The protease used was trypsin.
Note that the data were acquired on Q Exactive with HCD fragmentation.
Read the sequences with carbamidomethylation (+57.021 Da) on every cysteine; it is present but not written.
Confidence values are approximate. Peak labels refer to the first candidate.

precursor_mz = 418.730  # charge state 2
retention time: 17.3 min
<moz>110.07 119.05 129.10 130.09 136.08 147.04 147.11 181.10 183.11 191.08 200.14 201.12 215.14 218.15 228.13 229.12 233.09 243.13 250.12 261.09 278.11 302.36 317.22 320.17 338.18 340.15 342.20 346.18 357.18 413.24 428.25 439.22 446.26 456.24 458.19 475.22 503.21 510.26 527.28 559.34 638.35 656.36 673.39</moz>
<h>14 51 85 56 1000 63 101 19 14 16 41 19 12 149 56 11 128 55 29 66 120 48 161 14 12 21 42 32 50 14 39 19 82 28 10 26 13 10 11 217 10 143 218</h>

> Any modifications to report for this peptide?
No, there is none to report.

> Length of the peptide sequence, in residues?
Length: 7 residues.

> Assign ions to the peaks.
129.10	y1-H2O
130.09	y1-NH3
136.08	imm Y
147.11	y1
200.14	y2-H2O
201.12	y2-NH3
215.14	int(LE-CO)
218.15	y2
228.13	int(NL)
229.12	int(EV)
243.13	int(LE)
250.12	a2
261.09	b2-NH3
278.11	b2
317.22	y3
342.20	int(LEV)
357.18	int(NLE)
413.24	int(LEVA)
428.25	y4-H2O
446.26	y4
456.24	int(NLEV)
503.21	b4-NH3
559.34	y5
656.36	y6-NH3
673.39	y6

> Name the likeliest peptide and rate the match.
YNLEVAK - confident

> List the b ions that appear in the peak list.
b2.

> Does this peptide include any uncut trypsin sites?
No, none.